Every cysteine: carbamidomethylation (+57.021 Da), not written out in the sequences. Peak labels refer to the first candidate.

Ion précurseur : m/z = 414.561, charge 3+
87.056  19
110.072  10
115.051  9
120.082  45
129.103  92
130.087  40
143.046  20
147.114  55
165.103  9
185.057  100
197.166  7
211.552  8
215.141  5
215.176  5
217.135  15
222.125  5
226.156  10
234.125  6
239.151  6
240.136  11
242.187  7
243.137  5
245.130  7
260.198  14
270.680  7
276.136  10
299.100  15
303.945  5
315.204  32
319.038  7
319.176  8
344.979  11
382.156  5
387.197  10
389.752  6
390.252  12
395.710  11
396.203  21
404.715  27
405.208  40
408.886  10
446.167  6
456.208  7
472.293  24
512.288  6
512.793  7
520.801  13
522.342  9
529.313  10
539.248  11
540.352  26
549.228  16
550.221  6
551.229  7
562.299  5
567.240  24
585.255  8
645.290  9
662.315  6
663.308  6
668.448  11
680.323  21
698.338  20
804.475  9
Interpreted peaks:
ion	m/z
immonium N	87.056
immonium F	120.082
y1-H2O+	129.103
y1-NH3+	130.087
y1+	147.114
b2+	185.057
y5++	270.680
b3+	299.100
y3+	315.204
parent-NH3+++	408.886
b4+	446.167
y8++	472.293
y9-NH3++	520.801
y9++	529.313
y5+	540.352
y6+	668.448
Possible identities:
#1 SN[Ammonia-loss]NFQKPKPAK (about even, 60%)
#2 SNN[Ammonia-loss]FQKPKPAK (less likely, 10%)
The site of the modification is ambiguous.
Neutral mass: 1240.661 Da

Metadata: This sample is of Mus musculus origin. Proteolysis: trypsin. Acquisition details: instrument Q Exactive HF, fragmentation HCD.